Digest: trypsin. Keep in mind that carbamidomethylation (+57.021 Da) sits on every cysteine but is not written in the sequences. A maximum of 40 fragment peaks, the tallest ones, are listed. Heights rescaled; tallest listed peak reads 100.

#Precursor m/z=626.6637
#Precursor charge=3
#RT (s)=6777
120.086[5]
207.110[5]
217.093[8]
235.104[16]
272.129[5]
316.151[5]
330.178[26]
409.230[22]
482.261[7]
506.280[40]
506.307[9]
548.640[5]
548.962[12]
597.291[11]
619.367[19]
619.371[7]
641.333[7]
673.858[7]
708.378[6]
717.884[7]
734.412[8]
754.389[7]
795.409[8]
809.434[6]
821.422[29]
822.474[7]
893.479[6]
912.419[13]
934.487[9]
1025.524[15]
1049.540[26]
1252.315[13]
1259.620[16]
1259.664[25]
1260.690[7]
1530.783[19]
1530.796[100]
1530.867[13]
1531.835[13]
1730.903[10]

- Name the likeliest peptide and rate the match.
  * FSLPSSPIDLSDLPPHR | near certain

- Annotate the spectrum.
  y14 = 1530.796, y4 = 506.280, y7 = 821.422, y9 = 1049.540, b3-H2O = 330.178, y11 = 1259.664, y3 = 409.230, y5 = 619.367, b2 = 235.104, b12 = 1259.620, PSSPID internal = 597.291, y16 = 1730.903, b2-H2O = 217.093, PSSPI internal = 482.261, y12²⁺ = 673.858, y13-H2O²⁺ = 708.378, a2 = 207.110, DLS internal = 316.151

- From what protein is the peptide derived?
  ATP-binding cassette sub-family D member 4 (D915_008838, A0A4E0R2E0), residues 723 to 739.

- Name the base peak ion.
  You are looking at y14 at m/z 1530.796, which corresponds to the last 14 residues (PSSPIDLSDLPPHR), charge 1+.

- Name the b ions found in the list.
  b2 and b12.

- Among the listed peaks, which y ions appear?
  y3, y4, y5, y7, y9, y11, y12, y14 and y16.